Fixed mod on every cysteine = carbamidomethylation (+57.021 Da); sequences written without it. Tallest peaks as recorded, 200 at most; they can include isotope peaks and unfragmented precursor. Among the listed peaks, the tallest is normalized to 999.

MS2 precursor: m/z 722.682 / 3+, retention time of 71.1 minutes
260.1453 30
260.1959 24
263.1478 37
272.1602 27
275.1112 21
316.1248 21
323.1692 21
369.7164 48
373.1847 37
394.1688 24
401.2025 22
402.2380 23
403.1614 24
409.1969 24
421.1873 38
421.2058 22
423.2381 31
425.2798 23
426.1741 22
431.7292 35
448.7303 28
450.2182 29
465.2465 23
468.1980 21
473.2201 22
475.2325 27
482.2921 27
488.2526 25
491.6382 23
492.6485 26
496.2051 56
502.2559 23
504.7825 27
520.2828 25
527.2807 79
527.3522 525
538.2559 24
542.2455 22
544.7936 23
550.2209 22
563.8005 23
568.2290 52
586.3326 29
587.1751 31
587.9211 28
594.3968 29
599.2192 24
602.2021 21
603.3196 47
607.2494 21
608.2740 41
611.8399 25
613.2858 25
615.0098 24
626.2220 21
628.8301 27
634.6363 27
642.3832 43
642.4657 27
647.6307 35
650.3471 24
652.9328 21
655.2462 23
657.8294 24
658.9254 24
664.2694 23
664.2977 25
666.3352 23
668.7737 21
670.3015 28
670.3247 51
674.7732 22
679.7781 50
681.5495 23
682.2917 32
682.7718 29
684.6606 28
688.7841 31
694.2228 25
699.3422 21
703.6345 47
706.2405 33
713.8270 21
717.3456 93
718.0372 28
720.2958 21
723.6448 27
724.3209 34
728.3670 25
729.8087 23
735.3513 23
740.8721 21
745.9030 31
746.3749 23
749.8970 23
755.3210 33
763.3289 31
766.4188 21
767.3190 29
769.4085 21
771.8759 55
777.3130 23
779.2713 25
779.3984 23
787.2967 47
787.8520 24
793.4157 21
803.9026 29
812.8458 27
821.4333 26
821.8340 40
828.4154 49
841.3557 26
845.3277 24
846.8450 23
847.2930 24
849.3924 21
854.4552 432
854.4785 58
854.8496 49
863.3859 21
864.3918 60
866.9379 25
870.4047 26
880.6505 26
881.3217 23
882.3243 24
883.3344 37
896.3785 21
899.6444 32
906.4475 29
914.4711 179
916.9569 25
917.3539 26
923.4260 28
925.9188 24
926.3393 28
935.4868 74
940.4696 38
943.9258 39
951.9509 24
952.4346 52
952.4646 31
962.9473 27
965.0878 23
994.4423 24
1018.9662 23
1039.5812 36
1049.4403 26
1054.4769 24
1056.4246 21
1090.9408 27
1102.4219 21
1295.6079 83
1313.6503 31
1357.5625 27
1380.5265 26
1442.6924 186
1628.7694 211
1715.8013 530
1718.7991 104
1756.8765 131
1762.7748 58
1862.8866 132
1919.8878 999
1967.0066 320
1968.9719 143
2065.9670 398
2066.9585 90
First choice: VFGFSWENCGKPDDPAVLK
Assignment confidence: almost certain
Alternative assignments: none
Chemical formula: C99H144N24O29S; Monoisotopic mass: 2165.0252 Da; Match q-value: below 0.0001; Order not fixed by the main ion series: V1-F2, N8-C9, G10-K11, P12-D13, P15-V17, L18-K19
Ion assignments:
- 260.1959: y2
- 403.1614: int(SWE)
- 421.1873: int(FSW)
- 496.2051: int(PDDPA)
- 520.2828: y10^2
- 527.3522: y5
- 538.2559: b5
- 642.3832: y6
- 849.3924: y15-H2O^2
- 854.4552: y8
- 923.4260: y16-NH3^2
- 951.9509: y17-NH3^2
- 1039.5812: y10
- 1313.6503: y12
- 1442.6924: y13
- 1628.7694: y14
- 1715.8013: y15
- 1862.8866: y16
- 1919.8878: y17

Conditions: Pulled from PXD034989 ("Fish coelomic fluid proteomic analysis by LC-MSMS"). Enzyme used for proteolysis: trypsin. Mass spectrometer: timsTOF Pro.